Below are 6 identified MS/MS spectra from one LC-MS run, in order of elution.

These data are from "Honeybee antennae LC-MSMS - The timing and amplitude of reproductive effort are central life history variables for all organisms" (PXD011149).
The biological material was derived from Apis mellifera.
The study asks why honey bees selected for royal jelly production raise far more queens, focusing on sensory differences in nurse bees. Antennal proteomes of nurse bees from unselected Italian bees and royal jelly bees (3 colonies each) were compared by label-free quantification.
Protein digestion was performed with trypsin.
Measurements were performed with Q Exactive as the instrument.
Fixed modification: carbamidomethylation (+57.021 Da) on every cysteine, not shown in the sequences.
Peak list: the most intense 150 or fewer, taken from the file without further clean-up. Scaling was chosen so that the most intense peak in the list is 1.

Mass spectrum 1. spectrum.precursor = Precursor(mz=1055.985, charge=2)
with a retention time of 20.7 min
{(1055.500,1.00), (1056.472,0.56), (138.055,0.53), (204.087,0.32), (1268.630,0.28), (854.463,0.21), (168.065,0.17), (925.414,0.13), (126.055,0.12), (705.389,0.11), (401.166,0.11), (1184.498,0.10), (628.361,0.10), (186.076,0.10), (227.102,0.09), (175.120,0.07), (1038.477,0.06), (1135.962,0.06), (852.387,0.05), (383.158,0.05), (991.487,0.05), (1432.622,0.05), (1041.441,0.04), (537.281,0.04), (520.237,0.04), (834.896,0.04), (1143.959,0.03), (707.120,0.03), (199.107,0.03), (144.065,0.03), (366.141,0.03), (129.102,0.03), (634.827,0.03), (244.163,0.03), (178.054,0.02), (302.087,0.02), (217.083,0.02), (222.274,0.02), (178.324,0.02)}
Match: SEPEPSSEPTSEPEPISSPK, probability 90%
Fragment annotation:
y1-H2O: 129.102
b2: 217.083
y2: 244.163
internal EPSS: 401.166
y6: 628.361
y12++: 634.827
y16++: 834.896
y8: 854.463
b10: 1041.441
y12: 1268.630

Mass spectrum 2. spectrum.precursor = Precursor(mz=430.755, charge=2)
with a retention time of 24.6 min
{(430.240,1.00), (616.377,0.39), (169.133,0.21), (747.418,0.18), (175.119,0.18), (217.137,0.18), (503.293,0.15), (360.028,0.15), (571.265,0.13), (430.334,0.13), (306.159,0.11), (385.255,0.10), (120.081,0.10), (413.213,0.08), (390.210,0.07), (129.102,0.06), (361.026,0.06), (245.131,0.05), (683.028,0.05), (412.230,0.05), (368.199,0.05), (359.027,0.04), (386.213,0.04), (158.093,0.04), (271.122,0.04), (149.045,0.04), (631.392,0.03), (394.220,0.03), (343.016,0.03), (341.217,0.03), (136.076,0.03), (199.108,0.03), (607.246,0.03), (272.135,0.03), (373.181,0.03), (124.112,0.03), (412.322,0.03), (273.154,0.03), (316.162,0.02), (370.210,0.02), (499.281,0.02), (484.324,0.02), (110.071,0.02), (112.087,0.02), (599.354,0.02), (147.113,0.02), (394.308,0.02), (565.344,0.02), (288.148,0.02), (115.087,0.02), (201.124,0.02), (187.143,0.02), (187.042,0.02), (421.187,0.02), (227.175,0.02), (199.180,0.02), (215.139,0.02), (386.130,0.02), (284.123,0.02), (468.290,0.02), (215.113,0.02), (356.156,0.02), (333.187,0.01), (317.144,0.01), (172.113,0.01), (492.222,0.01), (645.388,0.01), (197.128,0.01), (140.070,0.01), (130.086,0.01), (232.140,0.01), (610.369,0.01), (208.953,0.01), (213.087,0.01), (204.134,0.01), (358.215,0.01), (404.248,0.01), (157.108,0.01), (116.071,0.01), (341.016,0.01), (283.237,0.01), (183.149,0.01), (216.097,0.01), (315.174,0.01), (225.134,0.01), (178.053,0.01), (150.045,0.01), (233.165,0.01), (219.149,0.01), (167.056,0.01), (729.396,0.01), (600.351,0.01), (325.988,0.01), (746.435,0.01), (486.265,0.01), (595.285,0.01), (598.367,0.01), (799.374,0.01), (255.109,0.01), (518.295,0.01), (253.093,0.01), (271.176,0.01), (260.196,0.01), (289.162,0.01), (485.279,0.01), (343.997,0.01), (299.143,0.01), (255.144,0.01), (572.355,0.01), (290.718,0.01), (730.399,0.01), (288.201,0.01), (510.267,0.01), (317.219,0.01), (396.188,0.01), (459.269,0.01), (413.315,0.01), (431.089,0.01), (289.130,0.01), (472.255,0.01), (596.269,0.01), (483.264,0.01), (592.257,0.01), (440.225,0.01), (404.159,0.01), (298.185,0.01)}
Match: IMLLTNR, probability 99%
Fragment annotation:
imm. R-NH3: 112.087
y1-H2O: 157.108
y1-NH3: 158.093
y1: 175.119
a2: 217.137
b2: 245.131
y2-NH3: 272.135
y2: 289.162
b3: 358.215
y3-NH3: 373.181
y3: 390.210
y4-H2O: 485.279
y4-NH3: 486.265
y4: 503.293
y5-H2O: 598.367
y5-NH3: 599.354
y5: 616.377
y6: 747.418
Likely interfering peptide: LTLQSLGK, charge 2, m/z 430.27; its peaks: y1 147.113, y2 204.134, b2 215.139, y3 317.219, y4 404.248, y6 645.388, y7 746.435

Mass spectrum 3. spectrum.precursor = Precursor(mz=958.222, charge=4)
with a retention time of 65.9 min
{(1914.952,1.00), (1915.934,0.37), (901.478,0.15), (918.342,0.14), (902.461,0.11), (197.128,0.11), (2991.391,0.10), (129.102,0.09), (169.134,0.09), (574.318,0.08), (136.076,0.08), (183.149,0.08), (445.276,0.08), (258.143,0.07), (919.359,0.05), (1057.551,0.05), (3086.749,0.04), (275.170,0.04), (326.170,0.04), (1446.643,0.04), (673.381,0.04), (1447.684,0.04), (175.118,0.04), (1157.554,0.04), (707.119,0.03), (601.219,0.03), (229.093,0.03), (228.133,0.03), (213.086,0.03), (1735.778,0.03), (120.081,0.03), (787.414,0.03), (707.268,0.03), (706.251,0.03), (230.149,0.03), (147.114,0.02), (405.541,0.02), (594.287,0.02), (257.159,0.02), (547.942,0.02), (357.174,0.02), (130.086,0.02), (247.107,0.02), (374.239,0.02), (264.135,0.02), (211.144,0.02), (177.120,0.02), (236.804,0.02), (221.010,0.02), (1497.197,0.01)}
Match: VPIDANTKPCTWAARPWQGYMTNNGVNNVEAVQK, probability 90%
Fragment annotation:
y1-H2O: 129.102
y1-NH3: 130.086
imm. Y: 136.076
y1: 147.114
a2: 169.134
b2: 197.128
y2-H2O: 257.159
y2-NH3: 258.143
y2: 275.170
internal PID: 326.170
y3: 374.239
y4: 445.276
y5: 574.318
y6: 673.381
y7: 787.414
y8: 901.478
y10: 1057.551
y25++: 1447.684
y26: 2991.391

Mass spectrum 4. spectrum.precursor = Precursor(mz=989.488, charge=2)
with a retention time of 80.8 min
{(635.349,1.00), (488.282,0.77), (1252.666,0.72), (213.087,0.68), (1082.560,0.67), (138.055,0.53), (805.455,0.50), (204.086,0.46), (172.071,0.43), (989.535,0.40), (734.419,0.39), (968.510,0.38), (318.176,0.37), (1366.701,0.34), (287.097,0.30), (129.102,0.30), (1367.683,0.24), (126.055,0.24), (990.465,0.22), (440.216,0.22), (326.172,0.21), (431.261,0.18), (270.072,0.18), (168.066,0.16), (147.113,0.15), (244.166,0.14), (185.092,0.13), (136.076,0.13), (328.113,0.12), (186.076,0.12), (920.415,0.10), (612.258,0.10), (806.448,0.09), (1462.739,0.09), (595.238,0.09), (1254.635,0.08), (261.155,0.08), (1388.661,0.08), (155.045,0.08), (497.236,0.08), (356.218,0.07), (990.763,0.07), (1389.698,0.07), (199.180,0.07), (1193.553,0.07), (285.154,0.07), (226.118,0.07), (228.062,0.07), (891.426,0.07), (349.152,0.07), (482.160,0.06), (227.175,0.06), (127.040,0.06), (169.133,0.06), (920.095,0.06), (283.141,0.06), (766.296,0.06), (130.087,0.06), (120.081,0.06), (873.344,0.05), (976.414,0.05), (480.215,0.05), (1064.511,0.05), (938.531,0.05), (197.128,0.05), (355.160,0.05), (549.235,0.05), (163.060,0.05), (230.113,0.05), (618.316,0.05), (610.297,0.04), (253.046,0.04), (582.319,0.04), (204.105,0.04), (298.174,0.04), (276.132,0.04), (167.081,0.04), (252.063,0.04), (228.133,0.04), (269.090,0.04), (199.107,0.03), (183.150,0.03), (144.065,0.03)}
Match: NGDPDLNGLNYAVFGLGNK, probability 99%
Fragment annotation:
imm. F: 120.081
y1-H2O: 129.102
y1-NH3: 130.087
imm. Y: 136.076
y1: 147.113
b2-NH3: 155.045
b2: 172.071
internal DP-CO: 185.092
internal DP: 213.087
internal LN: 228.133
y2: 261.155
b3-H2O: 269.090
b3-NH3: 270.072
internal LNG: 285.154
b3: 287.097
y3: 318.176
internal PDL: 326.172
internal DPD: 328.113
internal NYA: 349.152
y4: 431.261
internal PDLN: 440.216
y5: 488.282
internal PDLNG: 497.236
b6-NH3: 595.238
b6: 612.258
y6: 635.349
y7: 734.419
b8-NH3: 766.296
y8: 805.455
y9: 968.510
y10: 1082.560
y12: 1252.666
y13: 1366.701

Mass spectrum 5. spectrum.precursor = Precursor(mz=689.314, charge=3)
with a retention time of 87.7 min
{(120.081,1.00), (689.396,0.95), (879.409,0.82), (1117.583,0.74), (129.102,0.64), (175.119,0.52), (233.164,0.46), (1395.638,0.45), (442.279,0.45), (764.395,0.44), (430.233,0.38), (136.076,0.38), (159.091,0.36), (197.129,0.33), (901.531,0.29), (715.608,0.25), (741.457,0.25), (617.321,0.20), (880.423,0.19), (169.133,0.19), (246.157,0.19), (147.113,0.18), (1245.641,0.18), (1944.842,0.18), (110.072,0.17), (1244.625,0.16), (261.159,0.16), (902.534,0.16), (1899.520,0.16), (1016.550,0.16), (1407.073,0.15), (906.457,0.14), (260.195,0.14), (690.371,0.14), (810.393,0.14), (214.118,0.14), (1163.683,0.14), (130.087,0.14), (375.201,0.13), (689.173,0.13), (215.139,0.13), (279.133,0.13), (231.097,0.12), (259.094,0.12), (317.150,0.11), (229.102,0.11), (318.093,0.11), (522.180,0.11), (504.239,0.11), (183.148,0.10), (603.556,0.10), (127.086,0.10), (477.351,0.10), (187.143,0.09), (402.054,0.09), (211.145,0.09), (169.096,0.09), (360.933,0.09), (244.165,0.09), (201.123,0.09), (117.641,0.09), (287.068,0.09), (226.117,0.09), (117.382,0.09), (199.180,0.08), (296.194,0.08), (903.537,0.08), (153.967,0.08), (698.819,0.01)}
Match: [Gln->pyro-Glu]-QSTEEISDDAKDFLEEAR, probability 90%
Fragment annotation:
imm. F: 120.081
y1: 175.119
y2: 246.157
internal SDD: 318.093
y3: 375.201
y4: 504.239
y5: 617.321
y6: 764.395
y14-H2O++: 810.393
y7: 879.409
y12: 1395.638

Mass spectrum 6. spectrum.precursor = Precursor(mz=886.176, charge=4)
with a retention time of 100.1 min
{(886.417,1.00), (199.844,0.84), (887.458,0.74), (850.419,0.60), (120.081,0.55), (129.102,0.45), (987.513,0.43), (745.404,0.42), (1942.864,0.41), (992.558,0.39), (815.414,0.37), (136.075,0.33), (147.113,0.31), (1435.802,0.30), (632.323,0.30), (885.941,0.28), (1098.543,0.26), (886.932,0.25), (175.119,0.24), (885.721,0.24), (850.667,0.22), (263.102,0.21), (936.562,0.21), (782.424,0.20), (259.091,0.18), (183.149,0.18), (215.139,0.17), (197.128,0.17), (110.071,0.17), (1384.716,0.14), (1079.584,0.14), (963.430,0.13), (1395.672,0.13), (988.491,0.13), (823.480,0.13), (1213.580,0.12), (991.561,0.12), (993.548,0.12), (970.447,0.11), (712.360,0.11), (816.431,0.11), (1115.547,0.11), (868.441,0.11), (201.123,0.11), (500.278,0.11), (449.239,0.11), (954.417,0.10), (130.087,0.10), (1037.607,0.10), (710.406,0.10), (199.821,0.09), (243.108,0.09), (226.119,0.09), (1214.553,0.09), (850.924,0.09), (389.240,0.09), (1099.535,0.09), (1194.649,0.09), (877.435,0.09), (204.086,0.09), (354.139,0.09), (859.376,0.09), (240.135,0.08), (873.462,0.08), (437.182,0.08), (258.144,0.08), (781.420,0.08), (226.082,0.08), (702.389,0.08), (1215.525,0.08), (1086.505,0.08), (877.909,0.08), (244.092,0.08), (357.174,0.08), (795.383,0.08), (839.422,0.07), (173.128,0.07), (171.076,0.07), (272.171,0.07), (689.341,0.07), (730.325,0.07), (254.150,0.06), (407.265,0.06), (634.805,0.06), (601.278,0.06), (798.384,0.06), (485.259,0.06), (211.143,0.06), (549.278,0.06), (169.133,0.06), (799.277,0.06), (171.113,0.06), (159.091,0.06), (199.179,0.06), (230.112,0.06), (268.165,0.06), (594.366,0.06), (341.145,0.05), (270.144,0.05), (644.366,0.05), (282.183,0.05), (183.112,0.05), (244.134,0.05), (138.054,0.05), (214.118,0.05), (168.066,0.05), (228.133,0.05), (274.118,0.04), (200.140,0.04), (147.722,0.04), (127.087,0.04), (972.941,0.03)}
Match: EIDKDEEELNNQKNENIEEIQNQINELEK, probability 90%
Fragment annotation:
y1-H2O: 129.102
y1-NH3: 130.087
y1: 147.113
a2: 215.139
y2-H2O: 258.144
internal ELN: 357.174
y3: 389.240
y8-H2O++: 485.259
y4-H2O: 500.278
y9-H2O++: 549.278
b5: 601.278
y5: 632.323
b6: 730.325
y6: 745.404
b7: 859.376
y7: 873.462
b16-NH3++: 963.430
y16-NH3++: 970.447
y8: 987.513
y9-NH3: 1098.543
y9: 1115.547
b10: 1215.525
b16: 1942.864